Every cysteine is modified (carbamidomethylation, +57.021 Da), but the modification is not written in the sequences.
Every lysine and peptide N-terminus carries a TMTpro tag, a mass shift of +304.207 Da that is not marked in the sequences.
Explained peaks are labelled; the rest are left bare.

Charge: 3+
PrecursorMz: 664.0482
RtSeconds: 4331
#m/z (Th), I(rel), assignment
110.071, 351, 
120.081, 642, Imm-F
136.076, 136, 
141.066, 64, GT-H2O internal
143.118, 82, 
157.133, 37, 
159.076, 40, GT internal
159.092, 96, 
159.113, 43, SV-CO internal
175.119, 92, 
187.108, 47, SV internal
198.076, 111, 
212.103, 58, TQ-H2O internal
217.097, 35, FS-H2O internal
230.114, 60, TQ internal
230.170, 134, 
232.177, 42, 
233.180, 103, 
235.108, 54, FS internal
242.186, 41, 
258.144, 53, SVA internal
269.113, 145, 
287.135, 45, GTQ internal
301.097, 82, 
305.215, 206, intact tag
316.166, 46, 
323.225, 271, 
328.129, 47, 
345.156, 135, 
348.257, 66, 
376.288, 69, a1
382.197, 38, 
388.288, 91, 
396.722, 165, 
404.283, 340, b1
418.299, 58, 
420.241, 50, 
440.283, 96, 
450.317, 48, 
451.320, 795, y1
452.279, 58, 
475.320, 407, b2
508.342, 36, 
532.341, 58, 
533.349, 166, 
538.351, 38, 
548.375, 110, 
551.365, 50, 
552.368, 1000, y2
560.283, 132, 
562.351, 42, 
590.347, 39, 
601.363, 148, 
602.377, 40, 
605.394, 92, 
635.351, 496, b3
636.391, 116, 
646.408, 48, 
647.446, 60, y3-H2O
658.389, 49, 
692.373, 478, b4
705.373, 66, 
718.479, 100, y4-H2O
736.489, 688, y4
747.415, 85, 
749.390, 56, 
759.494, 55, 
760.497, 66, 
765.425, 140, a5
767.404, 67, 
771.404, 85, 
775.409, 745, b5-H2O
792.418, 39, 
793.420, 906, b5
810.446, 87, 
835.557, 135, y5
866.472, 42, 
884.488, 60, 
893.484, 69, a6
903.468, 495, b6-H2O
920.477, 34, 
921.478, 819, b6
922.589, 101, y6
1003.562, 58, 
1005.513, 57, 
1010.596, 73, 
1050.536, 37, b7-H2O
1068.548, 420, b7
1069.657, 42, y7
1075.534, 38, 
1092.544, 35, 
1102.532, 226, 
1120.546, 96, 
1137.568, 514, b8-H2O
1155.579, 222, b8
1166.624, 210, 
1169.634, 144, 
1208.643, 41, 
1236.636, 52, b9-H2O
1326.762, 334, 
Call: VACGTQFSVALTK
Match confidence: almost certain
Lower-ranked matches: n/a
Modifications: only the fixed ones | Formula: C76[13C]14H150N18[15N]4O25S | Calculated monoisotopic mass: 1989.1214 Da | Precursor error: +0.7 ppm | Share of listed intensity explained: 64% | Backbone bonds with an ion: 11 of 12 | Observed mass: 1989.123 Da | Order taken from the database: A10-L11

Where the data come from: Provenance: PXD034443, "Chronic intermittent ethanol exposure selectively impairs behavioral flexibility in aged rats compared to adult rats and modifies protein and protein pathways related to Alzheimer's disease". The specimen is from Rattus norvegicus. Recorded for this sample: material: hippocampus; time: aged (70 weeks old at start); tmt mix: ethanol gavage and water gavage rats; fraction: 15. Peptides were produced with trypsin as the protease. Acquisition instrument: Q Exactive HF.